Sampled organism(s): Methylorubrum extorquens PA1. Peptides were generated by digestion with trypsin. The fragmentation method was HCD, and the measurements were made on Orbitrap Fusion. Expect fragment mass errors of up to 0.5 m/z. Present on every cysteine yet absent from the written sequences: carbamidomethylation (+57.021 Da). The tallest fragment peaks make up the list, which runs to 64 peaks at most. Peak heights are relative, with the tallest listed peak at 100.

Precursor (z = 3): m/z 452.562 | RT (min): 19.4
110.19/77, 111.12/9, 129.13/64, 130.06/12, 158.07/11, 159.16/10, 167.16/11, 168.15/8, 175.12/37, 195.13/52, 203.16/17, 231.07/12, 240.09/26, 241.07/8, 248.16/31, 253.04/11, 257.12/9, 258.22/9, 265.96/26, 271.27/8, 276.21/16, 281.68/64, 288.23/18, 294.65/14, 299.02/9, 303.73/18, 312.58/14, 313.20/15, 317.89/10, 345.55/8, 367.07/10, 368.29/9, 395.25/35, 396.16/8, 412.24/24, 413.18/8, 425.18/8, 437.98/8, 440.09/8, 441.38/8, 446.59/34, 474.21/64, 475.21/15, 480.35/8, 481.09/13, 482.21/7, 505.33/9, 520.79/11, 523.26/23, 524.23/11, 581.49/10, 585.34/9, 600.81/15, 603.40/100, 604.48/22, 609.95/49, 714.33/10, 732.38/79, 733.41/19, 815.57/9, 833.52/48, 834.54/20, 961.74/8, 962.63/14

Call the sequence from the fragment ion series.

The neutral mass calculated from the precursor m/z 452.562 and charge 3+ is 1354.664 Da.

For the y series, read from the C-terminus and start from water plus a proton (19.018):
y1 175.12: +156.10 = R
y2 288.23: +113.11 = L/I
y3 474.21: +185.98 = W
y4 603.40: +129.19 = E
y5 732.38: +128.98 = E
y6 833.52: +101.14 = T
From the last y ion up to MH+: 522.15 = an unread stretch

b fragments, read from the N-terminus, starting with one proton (1.007):
b2 195.13: +194.12 = maybe G + H, or P + P; order not shown
b4 395.25: +200.12 = maybe A + E, or L/I + S, or T + V; order not shown
b5 523.26: +128.01 = K/Q

Combined: {194.12}{200.12}(K/Q)TEEWLR. These steps give only the mass of each gap. L stands for leucine or isoleucine, which have the same mass.

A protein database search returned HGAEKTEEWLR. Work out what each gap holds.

HG weighs 194.080, for the gap of 194.12.
AE weighs 200.080, for the gap of 200.12.
Its calculated mass is 1354.663 Da, and the precursor gives 1354.664.

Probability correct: 99%
Interpreted peaks: immonium H at 110.19 | y1-NH3 at 158.07 | immonium W at 159.16 | a2 at 167.16 | y1 at 175.12 | b2 at 195.13 | b3-H2O at 248.16 | y2 at 288.23 | b6-H2O^2 at 303.73 | b6^2 at 312.58 | b4 at 395.25 | b4 iso1 at 396.16 | prec-H2O^3 at 446.59 | y3 at 474.21 | y3 iso1 at 475.21 | b5 at 523.26 | b5 iso1 at 524.23 | y9^2 at 581.49 | y4-H2O at 585.34 | y4 at 603.40 | y4 iso1 at 604.48 | y10^2 at 609.95 | y5 at 732.38 | y5 iso1 at 733.41 | y6 at 833.52 | y6 iso1 at 834.54